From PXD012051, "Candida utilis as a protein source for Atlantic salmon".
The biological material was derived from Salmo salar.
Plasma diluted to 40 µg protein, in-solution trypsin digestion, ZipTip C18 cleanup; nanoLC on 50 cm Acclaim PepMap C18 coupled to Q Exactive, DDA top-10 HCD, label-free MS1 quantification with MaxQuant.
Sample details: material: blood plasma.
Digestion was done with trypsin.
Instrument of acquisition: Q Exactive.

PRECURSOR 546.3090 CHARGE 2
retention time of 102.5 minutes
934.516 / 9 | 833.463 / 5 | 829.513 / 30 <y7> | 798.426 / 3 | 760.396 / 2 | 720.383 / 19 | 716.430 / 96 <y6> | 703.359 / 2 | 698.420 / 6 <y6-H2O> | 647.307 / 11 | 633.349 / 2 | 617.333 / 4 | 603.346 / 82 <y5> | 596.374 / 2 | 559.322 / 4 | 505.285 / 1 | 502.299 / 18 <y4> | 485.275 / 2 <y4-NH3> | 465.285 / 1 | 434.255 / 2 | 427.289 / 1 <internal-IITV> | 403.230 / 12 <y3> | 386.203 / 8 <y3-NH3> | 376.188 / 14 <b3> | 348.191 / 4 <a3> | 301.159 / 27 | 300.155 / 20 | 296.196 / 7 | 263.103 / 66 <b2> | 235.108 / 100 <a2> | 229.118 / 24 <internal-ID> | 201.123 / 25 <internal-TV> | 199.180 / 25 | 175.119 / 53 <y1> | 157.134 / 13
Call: DFIITVIDR (secure)
Mods: none
Formula: C50H82N12O15
Monoisotopic mass: 1090.6023 Da
Error: +1.1 ppm
Intensity explained: 77%
Bond coverage: 6 of 8
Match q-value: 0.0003
Precursor neutral mass: 1090.603 Da